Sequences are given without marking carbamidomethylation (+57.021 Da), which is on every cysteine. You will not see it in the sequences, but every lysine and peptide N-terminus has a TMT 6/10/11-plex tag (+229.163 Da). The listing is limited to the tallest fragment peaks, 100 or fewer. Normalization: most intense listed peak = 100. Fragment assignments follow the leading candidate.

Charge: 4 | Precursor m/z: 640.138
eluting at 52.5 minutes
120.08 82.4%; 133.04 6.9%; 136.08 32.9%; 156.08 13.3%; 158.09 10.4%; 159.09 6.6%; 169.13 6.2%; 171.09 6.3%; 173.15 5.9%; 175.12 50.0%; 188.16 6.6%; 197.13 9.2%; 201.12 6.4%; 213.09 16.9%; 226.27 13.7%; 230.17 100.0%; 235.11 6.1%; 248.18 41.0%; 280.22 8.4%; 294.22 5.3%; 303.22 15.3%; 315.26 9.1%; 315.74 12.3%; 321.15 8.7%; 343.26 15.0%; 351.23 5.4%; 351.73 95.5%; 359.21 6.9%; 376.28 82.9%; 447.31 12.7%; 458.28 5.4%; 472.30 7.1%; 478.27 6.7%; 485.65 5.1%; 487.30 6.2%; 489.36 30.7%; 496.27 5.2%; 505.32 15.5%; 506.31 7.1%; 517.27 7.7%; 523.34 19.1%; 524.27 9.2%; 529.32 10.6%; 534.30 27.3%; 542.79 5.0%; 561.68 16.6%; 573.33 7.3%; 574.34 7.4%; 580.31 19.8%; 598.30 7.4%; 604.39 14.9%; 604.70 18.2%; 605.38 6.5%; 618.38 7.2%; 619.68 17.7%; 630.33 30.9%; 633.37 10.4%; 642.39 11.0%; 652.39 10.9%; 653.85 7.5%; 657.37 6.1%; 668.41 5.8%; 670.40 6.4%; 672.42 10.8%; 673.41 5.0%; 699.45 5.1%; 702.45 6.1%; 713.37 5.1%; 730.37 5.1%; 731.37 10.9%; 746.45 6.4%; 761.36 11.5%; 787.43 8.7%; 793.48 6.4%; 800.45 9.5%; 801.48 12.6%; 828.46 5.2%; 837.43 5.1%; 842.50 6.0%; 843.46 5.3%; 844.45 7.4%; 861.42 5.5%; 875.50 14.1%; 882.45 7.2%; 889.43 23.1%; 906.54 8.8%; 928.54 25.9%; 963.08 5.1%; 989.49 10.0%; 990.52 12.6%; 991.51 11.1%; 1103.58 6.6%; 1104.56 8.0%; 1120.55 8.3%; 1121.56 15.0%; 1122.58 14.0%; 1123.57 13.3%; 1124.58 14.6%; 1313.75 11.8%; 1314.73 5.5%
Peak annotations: y(1) = 175.12; y(4) = 534.30; y(5) = 633.37; y(6) = 746.45; y(7) = 875.50; y(8) = 990.52; y(11) = 1313.75; y(11)²⁺ = 657.37; y(14)²⁺ = 928.54; b(1)²⁺ = 294.22; b(2) = 702.45; b(2)²⁺ = 351.73; b(7)³⁺ = 485.65; b(8)³⁺ = 523.34; b(9)³⁺ = 561.68; b(10)²⁺ = 906.54; b(10)³⁺ = 604.70; b(11)²⁺ = 963.08; b(11)³⁺ = 642.39; y(1)-NH3 = 158.09; y(2)-NH3 = 321.15; y(4)-NH3 = 517.27; immonium Y = 136.08; intact tag = 230.17
First choice: KN[Deamidated]ANKPLLDEIVPVYR (secure)
Formula: C109[13C]12H200N25[15N]3O31; Calculated monoisotopic mass: 2556.5248 Da; Matched intensity: 36%; Bond coverage: 10 of 15; Source protein: Golgi resident protein GCP60 (ACBD3, Q9H3P7); Species: Homo sapiens; Neutral mass: 2556.523 Da

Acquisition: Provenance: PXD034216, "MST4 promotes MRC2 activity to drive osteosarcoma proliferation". The sample was sourced from Homo sapiens. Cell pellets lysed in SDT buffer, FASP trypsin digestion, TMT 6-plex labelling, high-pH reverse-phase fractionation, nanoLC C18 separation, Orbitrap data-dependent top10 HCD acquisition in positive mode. Digestion was done with trypsin. The instrument in this experiment was Orbitrap Fusion; ions were fragmented by HCD.